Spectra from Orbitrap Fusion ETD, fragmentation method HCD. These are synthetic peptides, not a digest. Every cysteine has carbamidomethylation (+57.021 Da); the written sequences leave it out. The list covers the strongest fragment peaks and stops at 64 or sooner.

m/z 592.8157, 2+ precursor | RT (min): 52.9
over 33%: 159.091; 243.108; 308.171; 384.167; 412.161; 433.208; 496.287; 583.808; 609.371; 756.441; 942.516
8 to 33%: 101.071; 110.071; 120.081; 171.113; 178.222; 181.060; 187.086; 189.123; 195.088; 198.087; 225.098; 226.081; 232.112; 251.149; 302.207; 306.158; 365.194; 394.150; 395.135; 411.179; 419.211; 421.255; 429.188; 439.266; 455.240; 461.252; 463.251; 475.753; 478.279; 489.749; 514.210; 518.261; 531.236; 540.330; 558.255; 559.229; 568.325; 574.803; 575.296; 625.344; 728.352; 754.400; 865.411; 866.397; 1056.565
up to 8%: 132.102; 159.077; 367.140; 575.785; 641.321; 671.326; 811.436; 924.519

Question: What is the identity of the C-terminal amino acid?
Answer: Leucine or isoleucine (L/I).

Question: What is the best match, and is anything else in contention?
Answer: QNWFLGHLGL
ID confidence: 99%

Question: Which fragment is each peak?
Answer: 132.102 is y1; 189.123 is y2; 302.207 is y3; 439.266 is y4; 496.287 is y5; 609.371 is y6; 756.441 is y7; 942.516 is y8; 1056.565 is y9; 243.108 is b2; 429.188 is b3; 171.113 is y2-H2O; 421.255 is y4-H2O; 225.098 is b2-H2O; 226.081 is b2-NH3; 411.179 is b3-H2O; 412.161 is b3-NH3; 559.229 is b4-NH3; 671.326 is b5-H2O; 728.352 is b6-H2O; 865.411 is b7-H2O; 866.397 is b7-NH3; 433.208 is b7-H2O 2+; 489.749 is b8-H2O 2+; 518.261 is b9-H2O 2+; 101.071 is a1; 583.808 is precursor-H2O 2+; 195.088 is int GH; 251.149 is int HL; 308.171 is int LGH; 365.194 is int GHLG; 455.240 is int FLGH; 110.071 is immonium H; 120.081 is immonium F; 159.091 is immonium W

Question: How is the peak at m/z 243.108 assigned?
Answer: m/z 243.108, ion b2, the first 2 residues (QN), charge 1+.

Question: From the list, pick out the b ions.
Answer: b2 and b3.

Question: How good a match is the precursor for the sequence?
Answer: Computed m/z 592.8142, giving +2.5 ppm error.

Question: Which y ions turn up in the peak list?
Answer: y1, y2, y3, y4, y5, y6, y7, y8 and y9.